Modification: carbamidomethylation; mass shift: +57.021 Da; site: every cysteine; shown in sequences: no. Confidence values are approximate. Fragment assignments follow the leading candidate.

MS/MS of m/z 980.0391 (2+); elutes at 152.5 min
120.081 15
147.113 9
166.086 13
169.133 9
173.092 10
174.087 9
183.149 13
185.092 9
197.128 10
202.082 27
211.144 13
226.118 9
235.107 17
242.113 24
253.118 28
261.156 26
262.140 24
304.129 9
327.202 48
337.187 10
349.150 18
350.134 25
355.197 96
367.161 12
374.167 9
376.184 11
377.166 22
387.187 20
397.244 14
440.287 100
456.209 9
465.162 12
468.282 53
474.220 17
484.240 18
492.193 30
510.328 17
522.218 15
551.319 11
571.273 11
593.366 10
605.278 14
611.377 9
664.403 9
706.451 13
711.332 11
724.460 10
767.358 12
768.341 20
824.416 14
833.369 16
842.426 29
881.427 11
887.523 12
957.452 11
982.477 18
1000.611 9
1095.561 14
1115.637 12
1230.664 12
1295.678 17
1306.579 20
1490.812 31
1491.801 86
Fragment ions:
ion	m/z
a5	440.287
b4	355.197
y13	1491.801
b5	468.282
a4	327.202
y4	492.193
y2	262.140
internal-PSG	242.113
y3	377.166
y6	768.341
y8	982.477
y11	1295.678
internal-PVSLL	510.328
y5	605.278
internal-LPVS	397.244
y9	1095.561
a2	183.149
b2	211.144
y7	881.427
internal-PSGLPV	551.319
b4-H2O	337.187
y1	147.113
b7	664.403
internal-PVSLLT	611.377
Sequence: LPSGLPVSLLTLYLDN(+0.98)N(+0.98)K
ID confidence: confident
Modified residues: deamidation on N16 and deamidation on N17
Monoisotopic mass: 1958.0612 Da
Precursor mass error: +1.2 ppm
Matched intensity: 54%
Backbone bonds with an ion: 13 of 17
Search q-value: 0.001
Source protein: Lumican (LUM, P51884)
Position in protein: 199-216
Precursor neutral mass: 1958.064 Da

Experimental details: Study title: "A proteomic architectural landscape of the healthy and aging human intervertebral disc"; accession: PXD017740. This one is from Homo sapiens. Spatial proteomics of human lumbar intervertebral discs from a young and an aged cadaver, sampling 11 locations (outer and inner annulus fibrosus, nucleus pulposus and transition zone) across three disc levels to build a reference proteome and describe age-related changes. Digestion protease: trypsin. Instrument: Orbitrap Fusion Lumos, HCD.